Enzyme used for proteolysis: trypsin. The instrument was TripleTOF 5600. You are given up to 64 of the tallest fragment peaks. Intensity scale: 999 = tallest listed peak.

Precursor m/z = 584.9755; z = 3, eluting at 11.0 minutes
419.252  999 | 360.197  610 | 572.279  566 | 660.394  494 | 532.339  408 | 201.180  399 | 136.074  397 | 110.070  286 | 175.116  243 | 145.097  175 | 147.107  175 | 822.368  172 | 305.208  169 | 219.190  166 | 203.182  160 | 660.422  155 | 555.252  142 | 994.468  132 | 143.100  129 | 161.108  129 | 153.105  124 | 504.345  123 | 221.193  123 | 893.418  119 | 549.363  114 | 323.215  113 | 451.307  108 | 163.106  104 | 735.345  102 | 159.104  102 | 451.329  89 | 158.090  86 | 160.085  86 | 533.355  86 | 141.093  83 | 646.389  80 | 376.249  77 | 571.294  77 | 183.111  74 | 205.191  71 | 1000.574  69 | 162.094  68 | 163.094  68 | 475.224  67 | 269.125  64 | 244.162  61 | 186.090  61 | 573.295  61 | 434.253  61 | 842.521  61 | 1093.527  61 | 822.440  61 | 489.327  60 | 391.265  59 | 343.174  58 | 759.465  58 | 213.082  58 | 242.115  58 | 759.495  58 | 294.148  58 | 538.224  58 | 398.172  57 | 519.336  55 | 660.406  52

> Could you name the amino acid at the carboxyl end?
Arginine (R)

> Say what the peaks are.
y(1) +R at 175.116; y(3) +GQ at 360.197; y(4) +D at 475.224; y(5) +P at 572.279; y(6) +Y at 735.345; y(7) +S at 822.368; y(8) +A at 893.418; y(9) +T at 994.468; y(10) +V at 1093.527; b(1) +[iTRAQ8plex]-N at 419.252; b(2) +L at 532.339; b(3) +Q at 660.394; b(4) +V at 759.465; y(1)-17 at 158.090; y(3)-17 at 343.174; y(5)-17 at 555.252; b(7)-18 at 1000.574; a(1) at 391.265; a(2) at 504.345; Y immonium at 136.074

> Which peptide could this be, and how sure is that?
[iTRAQ8plex]-NLQVTASYPDGQR (very high)

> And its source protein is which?
Mannose/glucose-binding lectin (lec, Q43374), residues 210 to 222.

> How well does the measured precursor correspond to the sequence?
The expected m/z is 584.9776, making the error -3.6 ppm.

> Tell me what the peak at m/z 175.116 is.
For m/z 175.116, the assignment is y(1): the last residue (R), charge 1+.

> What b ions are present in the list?
b1, b2, b3 and b4.